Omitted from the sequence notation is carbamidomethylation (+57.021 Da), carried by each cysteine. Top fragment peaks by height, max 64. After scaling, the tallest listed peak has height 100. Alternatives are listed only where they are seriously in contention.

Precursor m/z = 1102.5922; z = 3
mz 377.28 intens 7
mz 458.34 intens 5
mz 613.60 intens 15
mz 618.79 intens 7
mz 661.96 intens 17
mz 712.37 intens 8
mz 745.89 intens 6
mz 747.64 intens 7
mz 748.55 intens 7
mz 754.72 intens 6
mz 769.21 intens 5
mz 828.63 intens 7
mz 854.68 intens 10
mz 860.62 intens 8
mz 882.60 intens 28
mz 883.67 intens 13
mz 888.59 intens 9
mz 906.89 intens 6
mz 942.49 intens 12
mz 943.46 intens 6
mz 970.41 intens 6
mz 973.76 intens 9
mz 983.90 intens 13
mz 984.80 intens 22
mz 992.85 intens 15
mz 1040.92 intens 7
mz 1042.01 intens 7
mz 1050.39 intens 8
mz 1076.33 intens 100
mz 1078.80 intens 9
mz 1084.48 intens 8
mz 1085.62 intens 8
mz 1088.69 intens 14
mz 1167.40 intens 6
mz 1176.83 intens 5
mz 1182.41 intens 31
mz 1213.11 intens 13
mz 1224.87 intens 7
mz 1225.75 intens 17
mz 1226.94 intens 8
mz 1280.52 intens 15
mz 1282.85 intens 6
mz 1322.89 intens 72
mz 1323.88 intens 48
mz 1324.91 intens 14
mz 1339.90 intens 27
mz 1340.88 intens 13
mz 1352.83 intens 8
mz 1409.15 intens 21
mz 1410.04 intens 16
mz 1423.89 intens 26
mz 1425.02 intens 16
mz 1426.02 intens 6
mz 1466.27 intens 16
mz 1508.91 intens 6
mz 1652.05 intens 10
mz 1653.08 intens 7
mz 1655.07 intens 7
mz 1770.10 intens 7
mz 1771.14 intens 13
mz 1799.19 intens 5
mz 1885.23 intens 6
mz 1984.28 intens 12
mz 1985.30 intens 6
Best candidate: GVRTAPSNVPVFNPAFDITPHDLISGIITEK
Conf.: firm
Close rivals: n/a
PTMs: none
Theoretical neutral mass: 3304.7456 Da
Error: +2.8 ppm
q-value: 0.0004
Protein match: Methylthioribose-1-phosphate isomerase (mtnA, O31662)
Species: Bacillus subtilis
Precursor neutral mass: 3304.755 Da
Termini: one end was not made by the enzyme
Annotated peaks: 377.28 is y3; 613.60 is b12++ or y11++; 661.96 is y12++; 747.64 is y7; 754.72 is b15++; 769.21 is y14++; 860.62 is y8; 882.60 is b9; 883.67 is b9 13C; 942.49 is b18++; 973.76 is y9; 983.90 is b19-H2O++ or y18++; 992.85 is b19++; 1078.80 is b11; 1088.69 is y10; 1167.40 is b22++; 1213.11 is y22++; 1225.75 is y11 or b12; 1280.52 is b24++; 1322.89 is y12; 1339.90 is b13; 1340.88 is b13 13C; 1409.15 is b27++; 1423.89 is y13; 1425.02 is y13 13C; 1652.05 is y15; 1653.08 is y15 13C; 1655.07 is b16; 1770.10 is b17; 1799.19 is y16; 1984.28 is b19; 1985.30 is b19 13C

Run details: Organism: Bacillus subtilis subsp. subtilis str. 168. The sample: strain: 168 trp+; material: cells (intracellular proteins); extract: Lys-C digest; method: LTQ Orbitrap Elite, CID. For these spectra the fragmentation method was CID. Fragment m/z values are accurate only to about 0.5.